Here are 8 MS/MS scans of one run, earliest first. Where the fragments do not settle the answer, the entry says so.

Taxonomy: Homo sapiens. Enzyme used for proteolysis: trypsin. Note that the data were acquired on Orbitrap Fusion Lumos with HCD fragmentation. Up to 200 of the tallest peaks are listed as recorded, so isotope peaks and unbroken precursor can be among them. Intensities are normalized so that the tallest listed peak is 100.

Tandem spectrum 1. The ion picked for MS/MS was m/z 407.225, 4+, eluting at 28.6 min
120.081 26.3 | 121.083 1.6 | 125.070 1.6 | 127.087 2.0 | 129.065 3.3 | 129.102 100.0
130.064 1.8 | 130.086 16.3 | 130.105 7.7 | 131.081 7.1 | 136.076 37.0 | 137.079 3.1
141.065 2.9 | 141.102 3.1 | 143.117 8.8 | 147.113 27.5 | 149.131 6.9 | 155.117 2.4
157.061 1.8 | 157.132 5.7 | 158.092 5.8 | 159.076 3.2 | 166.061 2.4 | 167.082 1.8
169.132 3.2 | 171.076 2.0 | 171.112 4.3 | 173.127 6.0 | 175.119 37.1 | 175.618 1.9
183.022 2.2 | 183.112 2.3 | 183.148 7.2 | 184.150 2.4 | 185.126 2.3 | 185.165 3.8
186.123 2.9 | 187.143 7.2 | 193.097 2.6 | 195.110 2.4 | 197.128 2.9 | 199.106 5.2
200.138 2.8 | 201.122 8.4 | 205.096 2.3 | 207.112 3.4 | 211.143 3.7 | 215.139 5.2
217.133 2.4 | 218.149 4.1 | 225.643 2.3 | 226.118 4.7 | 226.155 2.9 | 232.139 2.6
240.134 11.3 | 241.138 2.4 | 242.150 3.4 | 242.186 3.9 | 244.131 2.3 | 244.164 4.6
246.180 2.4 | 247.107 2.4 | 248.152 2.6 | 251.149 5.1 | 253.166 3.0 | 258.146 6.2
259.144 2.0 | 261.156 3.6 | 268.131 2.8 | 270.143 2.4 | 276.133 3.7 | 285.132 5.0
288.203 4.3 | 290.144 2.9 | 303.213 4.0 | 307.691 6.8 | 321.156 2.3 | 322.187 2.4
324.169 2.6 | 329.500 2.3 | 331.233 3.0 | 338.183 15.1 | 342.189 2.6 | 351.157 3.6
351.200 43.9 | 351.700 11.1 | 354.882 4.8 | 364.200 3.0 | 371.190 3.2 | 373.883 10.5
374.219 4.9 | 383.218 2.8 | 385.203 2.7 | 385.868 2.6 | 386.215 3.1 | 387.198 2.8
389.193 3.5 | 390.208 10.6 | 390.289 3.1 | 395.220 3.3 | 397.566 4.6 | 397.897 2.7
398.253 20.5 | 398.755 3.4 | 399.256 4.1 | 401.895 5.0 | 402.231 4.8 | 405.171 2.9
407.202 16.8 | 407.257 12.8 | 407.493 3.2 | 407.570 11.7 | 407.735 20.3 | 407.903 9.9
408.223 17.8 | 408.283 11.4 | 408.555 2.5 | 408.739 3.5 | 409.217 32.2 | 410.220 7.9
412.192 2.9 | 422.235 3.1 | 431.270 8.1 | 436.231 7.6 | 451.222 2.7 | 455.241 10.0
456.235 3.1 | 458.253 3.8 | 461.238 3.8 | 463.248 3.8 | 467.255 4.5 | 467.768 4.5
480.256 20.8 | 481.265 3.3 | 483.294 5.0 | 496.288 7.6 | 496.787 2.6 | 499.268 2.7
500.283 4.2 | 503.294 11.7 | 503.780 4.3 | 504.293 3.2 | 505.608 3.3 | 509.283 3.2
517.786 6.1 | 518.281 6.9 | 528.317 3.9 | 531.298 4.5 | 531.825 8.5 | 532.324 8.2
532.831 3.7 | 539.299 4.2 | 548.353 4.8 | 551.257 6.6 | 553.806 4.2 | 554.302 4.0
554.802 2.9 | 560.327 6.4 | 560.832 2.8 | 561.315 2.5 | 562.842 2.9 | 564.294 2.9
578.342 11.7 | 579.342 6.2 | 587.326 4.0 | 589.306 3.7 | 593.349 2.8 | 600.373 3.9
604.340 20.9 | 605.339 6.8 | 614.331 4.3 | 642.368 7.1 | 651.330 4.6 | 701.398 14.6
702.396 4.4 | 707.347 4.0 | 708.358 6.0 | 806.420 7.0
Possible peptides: unidentified

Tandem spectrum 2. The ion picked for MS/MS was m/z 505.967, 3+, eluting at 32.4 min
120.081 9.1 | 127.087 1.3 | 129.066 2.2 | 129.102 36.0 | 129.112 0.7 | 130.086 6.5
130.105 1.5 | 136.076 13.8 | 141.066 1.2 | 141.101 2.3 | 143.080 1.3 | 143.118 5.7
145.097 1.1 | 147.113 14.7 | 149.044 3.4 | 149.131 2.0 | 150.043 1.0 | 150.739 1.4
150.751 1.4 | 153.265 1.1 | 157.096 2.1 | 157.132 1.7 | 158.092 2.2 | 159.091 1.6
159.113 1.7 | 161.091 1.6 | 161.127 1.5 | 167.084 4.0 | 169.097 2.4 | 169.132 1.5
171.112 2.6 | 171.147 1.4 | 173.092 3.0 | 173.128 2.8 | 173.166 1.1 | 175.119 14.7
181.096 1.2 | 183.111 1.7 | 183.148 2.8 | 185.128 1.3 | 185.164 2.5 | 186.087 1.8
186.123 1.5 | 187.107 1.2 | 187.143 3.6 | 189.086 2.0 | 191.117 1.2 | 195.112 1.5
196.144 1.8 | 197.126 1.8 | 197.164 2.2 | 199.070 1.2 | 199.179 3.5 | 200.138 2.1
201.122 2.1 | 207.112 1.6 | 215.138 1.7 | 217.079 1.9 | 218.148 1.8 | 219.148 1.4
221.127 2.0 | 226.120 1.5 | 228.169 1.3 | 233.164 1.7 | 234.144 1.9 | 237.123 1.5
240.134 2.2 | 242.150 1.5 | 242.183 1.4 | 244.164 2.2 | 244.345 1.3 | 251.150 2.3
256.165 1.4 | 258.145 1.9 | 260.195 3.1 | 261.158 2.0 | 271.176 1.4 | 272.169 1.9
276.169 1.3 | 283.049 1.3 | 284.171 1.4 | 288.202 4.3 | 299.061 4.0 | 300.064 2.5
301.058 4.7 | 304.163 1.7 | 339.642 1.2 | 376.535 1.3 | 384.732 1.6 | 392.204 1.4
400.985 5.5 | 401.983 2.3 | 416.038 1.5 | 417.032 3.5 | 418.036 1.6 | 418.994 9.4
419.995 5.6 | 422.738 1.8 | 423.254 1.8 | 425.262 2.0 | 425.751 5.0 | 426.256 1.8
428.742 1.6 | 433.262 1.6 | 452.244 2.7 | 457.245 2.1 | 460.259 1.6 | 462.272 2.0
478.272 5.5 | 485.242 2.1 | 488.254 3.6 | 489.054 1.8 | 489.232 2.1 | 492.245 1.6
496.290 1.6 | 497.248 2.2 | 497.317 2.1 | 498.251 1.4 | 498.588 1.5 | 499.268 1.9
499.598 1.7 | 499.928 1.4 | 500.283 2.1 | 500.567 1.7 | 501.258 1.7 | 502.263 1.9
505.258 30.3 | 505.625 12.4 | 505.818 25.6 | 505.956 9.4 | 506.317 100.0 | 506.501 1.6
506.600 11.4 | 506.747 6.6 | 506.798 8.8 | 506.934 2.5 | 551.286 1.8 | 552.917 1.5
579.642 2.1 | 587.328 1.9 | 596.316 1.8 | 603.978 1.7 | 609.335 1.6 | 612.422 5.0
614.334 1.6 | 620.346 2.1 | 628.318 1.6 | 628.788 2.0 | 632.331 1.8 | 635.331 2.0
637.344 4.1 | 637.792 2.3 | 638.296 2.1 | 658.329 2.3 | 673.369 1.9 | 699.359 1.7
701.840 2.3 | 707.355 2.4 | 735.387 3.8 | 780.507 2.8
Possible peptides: {"KLM(+15.99)AFQPAPKVIR as its M+1 isotope": "98%"}
Marked peaks:
175.119,y1
288.202,y2
612.422,y5
780.507,y7
242.183,b2
195.112,b3^2+
460.259,b4
304.163,b5^2+
735.387,b6
452.244,b8^2+
158.092,y1-NH3
271.176,y2-NH3
492.245,b9-NH3^2+
120.081,imm. F
129.112,imm. R

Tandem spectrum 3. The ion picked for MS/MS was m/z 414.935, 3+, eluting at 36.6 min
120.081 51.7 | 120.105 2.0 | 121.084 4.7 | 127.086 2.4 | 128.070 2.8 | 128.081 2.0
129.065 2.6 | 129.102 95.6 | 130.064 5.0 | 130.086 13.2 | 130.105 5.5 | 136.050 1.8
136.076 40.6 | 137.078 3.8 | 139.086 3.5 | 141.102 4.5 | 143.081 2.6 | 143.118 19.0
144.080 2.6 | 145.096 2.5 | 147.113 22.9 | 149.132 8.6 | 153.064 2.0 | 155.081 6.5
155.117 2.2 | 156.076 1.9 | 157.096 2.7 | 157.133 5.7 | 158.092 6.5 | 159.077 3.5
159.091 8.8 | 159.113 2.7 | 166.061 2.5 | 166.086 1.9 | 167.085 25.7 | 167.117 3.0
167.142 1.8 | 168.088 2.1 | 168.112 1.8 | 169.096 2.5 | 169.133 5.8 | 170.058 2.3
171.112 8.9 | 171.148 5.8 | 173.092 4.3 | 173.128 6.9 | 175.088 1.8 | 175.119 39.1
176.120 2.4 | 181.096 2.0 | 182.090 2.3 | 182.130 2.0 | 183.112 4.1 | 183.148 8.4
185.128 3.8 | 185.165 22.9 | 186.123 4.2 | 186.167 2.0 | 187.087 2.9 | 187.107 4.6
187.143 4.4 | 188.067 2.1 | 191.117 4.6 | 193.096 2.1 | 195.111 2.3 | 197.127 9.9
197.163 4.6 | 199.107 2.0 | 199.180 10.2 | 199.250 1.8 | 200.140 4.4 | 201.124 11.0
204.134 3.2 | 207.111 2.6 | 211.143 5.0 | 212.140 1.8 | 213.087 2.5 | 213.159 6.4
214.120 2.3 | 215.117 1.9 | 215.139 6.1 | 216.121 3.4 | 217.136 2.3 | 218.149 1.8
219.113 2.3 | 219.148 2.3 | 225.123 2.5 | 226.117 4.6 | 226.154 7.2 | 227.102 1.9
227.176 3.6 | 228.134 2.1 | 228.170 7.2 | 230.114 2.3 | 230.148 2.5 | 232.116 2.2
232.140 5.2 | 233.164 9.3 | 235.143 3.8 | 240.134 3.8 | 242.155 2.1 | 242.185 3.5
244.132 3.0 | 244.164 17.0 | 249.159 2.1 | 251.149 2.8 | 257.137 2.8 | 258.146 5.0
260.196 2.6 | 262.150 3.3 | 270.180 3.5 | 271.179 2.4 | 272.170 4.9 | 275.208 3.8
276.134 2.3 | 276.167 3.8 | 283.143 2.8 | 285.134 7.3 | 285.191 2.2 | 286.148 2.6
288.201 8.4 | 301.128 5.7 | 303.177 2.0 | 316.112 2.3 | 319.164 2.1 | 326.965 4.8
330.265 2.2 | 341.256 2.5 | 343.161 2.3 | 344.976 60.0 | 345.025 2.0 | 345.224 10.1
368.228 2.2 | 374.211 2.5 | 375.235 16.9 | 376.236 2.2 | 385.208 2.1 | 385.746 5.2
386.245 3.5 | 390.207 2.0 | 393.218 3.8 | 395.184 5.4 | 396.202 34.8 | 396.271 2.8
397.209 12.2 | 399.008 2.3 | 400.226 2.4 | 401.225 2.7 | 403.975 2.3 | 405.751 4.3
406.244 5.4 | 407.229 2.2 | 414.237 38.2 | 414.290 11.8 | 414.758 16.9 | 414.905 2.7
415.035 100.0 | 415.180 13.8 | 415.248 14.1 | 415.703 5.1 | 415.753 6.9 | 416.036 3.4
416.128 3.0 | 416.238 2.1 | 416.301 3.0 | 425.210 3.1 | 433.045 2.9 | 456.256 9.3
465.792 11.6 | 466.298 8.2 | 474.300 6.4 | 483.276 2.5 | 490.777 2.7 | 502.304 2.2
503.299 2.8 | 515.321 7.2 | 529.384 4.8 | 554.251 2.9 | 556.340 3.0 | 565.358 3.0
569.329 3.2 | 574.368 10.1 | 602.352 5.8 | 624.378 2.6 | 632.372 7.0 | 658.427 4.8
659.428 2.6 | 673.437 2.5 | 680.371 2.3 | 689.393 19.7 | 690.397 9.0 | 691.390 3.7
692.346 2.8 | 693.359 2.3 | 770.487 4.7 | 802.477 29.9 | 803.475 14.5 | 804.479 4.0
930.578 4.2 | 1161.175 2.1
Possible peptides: {"IVVKLGSAVVTR as its M+1 isotope": "99%"}
Marked peaks:
175.119,y1
276.167,y2
375.235,y3
474.300,y4
632.372,y6
689.393,y7
802.477,y8
930.578,y9
465.792,y9^2+
515.321,y10^2+
213.159,b2
158.092,y1-NH3
556.340,y11-NH3^2+
185.165,a2
186.167,a2 M+1
376.236,y3 M+1
466.298,y9^2+ M+1
690.397,y7 M+1
803.475,y8 M+1
804.479,y8 M+2

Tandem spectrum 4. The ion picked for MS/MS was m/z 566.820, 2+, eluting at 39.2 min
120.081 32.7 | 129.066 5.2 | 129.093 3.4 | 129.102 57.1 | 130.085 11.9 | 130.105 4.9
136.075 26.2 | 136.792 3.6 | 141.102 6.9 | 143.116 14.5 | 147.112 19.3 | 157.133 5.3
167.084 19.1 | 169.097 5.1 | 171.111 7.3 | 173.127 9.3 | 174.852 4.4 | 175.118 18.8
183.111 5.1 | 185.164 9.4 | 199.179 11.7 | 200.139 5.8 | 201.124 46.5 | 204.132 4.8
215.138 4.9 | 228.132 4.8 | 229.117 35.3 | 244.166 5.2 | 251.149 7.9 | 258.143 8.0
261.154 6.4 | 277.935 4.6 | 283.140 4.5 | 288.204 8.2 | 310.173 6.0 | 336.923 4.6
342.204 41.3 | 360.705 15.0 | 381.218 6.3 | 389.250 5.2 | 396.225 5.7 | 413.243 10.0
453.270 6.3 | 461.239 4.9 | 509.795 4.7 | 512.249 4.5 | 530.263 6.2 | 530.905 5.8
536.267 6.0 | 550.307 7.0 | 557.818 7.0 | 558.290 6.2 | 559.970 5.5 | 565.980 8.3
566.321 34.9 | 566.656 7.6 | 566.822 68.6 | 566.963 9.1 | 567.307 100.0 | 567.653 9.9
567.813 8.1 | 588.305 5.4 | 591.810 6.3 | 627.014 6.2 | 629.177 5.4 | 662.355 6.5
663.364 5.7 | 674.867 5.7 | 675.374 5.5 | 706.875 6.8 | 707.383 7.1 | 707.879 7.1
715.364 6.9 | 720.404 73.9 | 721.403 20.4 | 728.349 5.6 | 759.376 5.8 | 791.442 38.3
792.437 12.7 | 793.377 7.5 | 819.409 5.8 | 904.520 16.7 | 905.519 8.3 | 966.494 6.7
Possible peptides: {"DLLAPYAKGGK": "99%"}
Marked peaks:
147.112,y1
204.132,y2
261.154,y3
389.250,y4
720.404,y7
360.705,y7^2+
791.442,y8
396.225,y8^2+
904.520,y9
229.117,b2
342.204,b3
413.243,b4
129.102,y1-H2O
130.085,y1-NH3
201.124,a2
557.818,parent-H2O^2+
566.822,parent^2+
141.102,int(AP-CO)
169.097,int(AP)
200.139,int(AK)
136.075,imm. Y
130.105,y1-H2O M+1
721.403,y7 M+1
905.519,y9 M+1

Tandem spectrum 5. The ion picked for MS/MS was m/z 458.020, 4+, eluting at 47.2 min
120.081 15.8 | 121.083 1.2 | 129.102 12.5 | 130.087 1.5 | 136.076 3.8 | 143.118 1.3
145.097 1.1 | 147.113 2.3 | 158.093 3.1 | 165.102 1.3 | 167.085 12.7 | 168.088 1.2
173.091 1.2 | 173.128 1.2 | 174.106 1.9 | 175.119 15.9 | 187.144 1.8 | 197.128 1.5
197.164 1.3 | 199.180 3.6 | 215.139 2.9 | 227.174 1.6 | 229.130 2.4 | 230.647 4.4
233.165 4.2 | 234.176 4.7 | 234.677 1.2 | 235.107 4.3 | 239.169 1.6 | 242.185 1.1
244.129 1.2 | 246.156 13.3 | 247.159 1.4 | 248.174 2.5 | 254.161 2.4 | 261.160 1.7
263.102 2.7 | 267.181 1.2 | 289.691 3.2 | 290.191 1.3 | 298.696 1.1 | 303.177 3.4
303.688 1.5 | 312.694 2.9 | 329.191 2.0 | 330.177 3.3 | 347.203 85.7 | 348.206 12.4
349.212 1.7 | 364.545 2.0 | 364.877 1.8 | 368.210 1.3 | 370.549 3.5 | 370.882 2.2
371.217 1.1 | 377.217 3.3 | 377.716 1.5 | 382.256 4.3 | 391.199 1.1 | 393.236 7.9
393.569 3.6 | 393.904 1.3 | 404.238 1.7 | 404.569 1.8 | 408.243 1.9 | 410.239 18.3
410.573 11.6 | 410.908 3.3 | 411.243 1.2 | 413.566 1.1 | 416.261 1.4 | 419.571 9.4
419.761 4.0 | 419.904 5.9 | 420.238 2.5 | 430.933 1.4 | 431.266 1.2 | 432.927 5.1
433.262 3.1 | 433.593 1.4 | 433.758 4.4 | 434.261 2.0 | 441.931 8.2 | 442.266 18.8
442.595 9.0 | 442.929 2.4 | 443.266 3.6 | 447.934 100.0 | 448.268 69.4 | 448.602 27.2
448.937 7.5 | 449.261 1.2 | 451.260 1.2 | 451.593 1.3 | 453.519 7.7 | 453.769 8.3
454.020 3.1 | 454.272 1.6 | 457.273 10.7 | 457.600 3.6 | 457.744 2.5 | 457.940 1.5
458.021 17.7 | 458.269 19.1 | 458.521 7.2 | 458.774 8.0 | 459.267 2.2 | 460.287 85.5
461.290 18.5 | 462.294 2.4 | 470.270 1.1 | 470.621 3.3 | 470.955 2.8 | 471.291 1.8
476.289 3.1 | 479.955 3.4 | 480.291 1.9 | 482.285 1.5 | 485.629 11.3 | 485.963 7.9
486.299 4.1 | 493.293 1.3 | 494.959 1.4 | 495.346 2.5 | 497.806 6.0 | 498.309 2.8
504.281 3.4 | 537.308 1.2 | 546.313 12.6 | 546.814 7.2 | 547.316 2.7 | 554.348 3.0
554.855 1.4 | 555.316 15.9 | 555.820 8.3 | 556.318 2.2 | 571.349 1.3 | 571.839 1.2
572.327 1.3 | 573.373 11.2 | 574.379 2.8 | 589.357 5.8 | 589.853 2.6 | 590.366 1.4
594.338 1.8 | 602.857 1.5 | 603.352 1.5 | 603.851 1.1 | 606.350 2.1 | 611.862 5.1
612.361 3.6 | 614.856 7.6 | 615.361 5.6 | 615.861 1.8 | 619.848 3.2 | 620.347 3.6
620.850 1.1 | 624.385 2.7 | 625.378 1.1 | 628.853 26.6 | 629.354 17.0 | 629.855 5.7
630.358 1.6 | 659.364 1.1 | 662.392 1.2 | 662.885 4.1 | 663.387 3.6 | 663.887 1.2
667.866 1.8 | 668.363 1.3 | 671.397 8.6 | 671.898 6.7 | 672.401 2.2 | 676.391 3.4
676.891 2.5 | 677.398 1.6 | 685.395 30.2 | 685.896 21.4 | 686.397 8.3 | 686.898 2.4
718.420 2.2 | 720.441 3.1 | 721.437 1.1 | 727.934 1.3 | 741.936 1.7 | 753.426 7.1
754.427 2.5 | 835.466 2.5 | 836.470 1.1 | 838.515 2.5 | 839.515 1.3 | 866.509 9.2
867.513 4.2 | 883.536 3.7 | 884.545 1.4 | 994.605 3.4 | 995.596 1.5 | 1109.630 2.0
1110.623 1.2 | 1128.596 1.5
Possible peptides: not identified

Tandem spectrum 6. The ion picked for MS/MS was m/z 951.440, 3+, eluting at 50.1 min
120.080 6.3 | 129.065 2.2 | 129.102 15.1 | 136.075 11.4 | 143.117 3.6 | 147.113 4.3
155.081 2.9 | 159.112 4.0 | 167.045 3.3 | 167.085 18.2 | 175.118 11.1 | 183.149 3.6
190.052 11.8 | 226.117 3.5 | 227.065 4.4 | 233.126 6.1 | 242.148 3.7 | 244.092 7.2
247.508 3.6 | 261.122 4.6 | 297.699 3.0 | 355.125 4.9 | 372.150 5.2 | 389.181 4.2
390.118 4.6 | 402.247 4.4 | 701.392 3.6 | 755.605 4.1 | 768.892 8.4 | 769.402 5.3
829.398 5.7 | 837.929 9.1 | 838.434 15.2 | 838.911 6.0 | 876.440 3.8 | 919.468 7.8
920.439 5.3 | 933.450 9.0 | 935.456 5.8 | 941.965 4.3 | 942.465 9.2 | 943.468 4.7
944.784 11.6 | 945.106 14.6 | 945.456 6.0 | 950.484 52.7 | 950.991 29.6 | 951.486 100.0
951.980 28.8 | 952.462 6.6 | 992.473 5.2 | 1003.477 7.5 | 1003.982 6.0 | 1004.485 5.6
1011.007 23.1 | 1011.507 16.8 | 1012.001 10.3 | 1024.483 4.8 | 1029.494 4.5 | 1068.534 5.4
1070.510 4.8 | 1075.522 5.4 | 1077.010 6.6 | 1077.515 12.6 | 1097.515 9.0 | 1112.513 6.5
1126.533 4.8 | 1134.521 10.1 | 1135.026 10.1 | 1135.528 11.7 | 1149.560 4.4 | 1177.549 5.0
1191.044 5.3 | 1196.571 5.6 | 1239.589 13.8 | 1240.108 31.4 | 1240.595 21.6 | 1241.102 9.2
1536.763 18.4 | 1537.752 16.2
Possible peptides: {"QQDSLDVVDSSVSSLC(+57.02)LSNTASSHGTR as its M+2 isotope": "25%"}
Marked peaks:
175.118,y1
838.911,y16^2+
1196.571,y23^2+
1240.108,y24^2+
372.150,b3
1024.483,y20-NH3^2+
355.125,b3-NH3
944.784,parent-H2O^3+
945.106,parent-NH3^3+

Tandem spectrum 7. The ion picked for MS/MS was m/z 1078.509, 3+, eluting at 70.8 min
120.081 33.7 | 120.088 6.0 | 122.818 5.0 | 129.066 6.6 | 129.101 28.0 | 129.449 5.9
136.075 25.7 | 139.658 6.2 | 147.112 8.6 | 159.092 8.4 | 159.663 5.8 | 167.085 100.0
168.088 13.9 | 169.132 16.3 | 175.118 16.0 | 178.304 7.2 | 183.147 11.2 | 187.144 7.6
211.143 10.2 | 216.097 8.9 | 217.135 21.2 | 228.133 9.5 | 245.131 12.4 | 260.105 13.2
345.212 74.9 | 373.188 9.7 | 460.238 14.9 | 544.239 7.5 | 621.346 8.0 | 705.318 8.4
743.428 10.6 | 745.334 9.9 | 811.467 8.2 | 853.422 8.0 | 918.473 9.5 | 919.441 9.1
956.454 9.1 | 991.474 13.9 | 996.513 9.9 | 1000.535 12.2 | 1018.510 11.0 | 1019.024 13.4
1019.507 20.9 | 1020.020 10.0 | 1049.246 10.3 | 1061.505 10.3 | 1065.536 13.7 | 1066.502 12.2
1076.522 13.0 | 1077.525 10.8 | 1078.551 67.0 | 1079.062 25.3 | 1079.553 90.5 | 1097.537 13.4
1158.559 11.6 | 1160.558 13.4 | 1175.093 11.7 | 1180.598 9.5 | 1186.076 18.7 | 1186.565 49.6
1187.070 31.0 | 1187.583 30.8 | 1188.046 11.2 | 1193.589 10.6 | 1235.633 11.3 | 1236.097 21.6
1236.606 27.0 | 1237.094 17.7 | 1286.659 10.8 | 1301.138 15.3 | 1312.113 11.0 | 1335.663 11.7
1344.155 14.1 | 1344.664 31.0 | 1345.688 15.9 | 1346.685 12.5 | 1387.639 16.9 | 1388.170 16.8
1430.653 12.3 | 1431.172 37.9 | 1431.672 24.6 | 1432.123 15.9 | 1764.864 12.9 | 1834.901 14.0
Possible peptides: {"IMQSSSEVGYDAMAGDFVN(+0.98)MVEKGIIDPTK": "85%"}
Marked peaks:
147.112,y1
345.212,y3
460.238,y4
743.428,y7
1345.688,y12
1834.901,y17
1019.024,y19^2+
1076.522,y20^2+
1186.565,y22^2+
1236.097,y23^2+
1344.155,y25^2+
1431.172,y27^2+
245.131,b2
373.188,b3
1387.639,b26^2+
129.101,y1-H2O
217.135,a2
260.105,int(MAG)
120.081,imm. F
136.075,imm. Y
1187.070,y22^2+ M+1
1236.606,y23^2+ M+1
1344.664,y25^2+ M+1
1346.685,y12 M+1
1431.672,y27^2+ M+1

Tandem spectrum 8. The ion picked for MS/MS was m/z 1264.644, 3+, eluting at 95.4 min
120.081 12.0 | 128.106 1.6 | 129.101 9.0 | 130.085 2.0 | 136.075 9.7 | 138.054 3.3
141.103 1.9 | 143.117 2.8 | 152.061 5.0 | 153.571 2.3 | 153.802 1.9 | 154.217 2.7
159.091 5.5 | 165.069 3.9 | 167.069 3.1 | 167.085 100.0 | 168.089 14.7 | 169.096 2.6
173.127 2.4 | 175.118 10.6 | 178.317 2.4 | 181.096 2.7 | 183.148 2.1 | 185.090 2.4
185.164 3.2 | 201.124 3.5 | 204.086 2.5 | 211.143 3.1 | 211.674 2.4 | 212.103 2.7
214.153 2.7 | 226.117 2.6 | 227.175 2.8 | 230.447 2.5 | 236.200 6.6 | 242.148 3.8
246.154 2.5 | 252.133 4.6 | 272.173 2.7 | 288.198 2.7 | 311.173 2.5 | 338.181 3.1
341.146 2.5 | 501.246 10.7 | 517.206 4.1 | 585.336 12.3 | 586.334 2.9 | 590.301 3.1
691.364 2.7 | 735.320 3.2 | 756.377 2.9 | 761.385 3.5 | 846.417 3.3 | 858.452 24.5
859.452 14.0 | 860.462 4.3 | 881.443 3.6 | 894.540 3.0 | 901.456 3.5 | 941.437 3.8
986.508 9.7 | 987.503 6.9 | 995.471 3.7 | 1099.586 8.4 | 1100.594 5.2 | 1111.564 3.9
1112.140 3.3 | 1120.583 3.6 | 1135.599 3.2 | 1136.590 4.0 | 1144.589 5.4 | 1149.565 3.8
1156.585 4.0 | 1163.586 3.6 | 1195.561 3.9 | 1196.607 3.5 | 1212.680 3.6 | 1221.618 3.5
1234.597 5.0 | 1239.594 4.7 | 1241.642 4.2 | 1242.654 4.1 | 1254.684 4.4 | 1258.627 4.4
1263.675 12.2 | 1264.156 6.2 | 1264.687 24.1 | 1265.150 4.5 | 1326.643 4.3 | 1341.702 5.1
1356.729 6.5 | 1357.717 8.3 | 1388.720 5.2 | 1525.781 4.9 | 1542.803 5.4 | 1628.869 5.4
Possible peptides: {"FIAC(+57.02)NEIFLMPATVFM(+15.99)LFSGQGSLLQPFIYYR as its M+2 isotope": "80%"}
Marked peaks:
175.118,y1
338.181,y2
501.246,y3
761.385,y5
858.452,y6
986.508,y7
1099.586,y8
1212.680,y9
1356.729,y11
1628.869,y14
1341.702,y23^2+
735.320,b6
995.471,b8
1239.594,b10
517.206,int(C(+57.02)NEI)
120.081,imm. F
136.075,imm. Y
859.452,y6 M+1
860.462,y6 M+2
987.503,y7 M+1
1100.594,y8 M+1